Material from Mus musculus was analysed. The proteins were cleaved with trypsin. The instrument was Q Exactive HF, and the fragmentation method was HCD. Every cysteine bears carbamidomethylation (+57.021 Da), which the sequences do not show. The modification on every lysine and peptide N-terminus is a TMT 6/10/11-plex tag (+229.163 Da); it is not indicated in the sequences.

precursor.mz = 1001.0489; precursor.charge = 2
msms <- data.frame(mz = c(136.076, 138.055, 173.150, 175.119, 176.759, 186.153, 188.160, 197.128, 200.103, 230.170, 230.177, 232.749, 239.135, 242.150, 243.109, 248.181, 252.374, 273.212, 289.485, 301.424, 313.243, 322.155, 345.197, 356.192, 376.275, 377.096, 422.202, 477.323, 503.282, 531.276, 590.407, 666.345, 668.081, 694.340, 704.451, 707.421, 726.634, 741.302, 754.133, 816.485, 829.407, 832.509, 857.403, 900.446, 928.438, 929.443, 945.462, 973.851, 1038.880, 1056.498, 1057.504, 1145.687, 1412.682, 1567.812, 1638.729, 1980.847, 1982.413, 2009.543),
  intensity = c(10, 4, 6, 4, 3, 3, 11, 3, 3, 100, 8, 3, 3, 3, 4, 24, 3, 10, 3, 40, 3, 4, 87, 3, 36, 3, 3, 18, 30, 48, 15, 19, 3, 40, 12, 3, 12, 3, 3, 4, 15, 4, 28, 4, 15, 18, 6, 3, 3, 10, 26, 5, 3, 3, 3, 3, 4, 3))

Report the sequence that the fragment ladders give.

The precursor ion (m/z 1001.0489, charge 2+) has a neutral mass of 2000.083 Da.

y series (read from the C-terminus; start 19.018, water plus a proton):
y1 376.275: +357.257 = K(+229.16)
y2 477.323: +101.048 = T
y3 590.407: +113.084 = L/I
y4 704.451: +114.044 = N
y5 832.509: +128.058 = Q
Step from the final y ion to the whole peptide (MH+): 1168.58 = unidentified residues

From a start of one proton (1.007), the b ions read from the N-terminal end:
b1 345.197: +344.190 = D with the terminal +229.16
b2 531.276: +186.079 = W
b3 694.340: +163.064 = Y
b4 857.403: +163.063 = Y
b5 928.438: +71.035 = A
b6 1056.498: +128.060 = Q

From b 1056.498, y 832.509 and the neutral mass: 113.09 = L/I

Answer: the peptide is DWYYAQLQNLTK, with calculated mass 2000.077 Da. The mass differences alone cannot distinguish L from I.

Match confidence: 0.99
Peak assignments: 136.076 is Y immonium, 200.103 is int(AQ), 230.170 is cleaved tag, 242.150 is int(QL), 243.109 is int(QN), 345.197 is b1, 356.192 is int(LQN), 376.275 is y1, 477.323 is y2, 503.282 is a2, 531.276 is b2, 590.407 is y3, 666.345 is a3, 694.340 is b3, 704.451 is y4, 829.407 is a4, 832.509 is y5, 857.403 is b4, 900.446 is a5, 928.438 is b5, 1056.498 is b6